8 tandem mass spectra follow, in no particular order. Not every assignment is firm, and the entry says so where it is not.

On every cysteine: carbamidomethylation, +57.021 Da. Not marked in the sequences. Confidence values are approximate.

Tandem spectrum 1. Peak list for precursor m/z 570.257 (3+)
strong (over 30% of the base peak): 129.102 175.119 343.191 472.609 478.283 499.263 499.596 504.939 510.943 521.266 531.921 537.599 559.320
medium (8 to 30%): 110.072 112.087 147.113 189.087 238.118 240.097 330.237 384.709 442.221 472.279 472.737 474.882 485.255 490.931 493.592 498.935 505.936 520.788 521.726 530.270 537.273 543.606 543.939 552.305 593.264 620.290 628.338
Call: no reliable match

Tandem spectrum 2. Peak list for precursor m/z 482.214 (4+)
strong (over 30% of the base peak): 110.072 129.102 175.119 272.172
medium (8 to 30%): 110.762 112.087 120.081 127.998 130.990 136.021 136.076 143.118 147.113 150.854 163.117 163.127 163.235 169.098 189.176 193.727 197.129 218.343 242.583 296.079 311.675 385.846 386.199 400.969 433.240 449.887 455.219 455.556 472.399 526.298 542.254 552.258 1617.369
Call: unknown

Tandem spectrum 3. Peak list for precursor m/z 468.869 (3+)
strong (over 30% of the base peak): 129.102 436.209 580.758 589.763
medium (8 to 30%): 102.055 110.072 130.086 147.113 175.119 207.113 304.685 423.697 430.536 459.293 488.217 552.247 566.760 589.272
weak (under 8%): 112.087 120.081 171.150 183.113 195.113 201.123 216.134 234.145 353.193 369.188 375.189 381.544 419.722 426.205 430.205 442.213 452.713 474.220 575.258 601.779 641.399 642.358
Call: no peptide assigned

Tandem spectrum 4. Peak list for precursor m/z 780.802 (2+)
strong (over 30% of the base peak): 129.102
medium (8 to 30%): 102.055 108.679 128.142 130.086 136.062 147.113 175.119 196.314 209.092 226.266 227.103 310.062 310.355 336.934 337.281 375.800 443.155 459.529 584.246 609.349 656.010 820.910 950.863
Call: no reliable match

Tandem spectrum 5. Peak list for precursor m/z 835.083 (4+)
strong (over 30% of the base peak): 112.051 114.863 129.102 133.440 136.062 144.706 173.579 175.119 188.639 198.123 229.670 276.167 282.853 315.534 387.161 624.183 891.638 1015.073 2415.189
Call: none found

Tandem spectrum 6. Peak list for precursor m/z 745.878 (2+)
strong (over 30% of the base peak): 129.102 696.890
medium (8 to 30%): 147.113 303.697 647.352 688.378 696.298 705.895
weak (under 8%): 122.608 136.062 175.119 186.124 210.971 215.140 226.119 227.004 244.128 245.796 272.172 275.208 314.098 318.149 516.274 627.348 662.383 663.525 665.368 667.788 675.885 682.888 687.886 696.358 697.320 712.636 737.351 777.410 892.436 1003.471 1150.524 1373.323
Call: unassigned

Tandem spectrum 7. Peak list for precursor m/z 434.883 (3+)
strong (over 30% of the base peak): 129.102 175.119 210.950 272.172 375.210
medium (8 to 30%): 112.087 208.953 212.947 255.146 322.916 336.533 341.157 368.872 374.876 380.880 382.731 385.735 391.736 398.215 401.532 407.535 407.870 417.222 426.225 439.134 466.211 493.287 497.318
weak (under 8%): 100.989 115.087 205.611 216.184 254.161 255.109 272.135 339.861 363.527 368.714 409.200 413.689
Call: no peptide assigned

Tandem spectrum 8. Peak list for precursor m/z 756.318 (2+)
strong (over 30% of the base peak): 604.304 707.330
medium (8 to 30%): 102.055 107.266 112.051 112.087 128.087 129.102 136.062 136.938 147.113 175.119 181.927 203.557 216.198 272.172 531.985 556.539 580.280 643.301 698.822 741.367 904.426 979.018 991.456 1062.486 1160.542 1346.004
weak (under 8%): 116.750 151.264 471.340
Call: no reliable match

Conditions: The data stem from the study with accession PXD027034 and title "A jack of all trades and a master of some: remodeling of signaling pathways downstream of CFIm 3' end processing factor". Source species: Homo sapiens. The mass spectrometer used for acquisition was Q Exactive HF.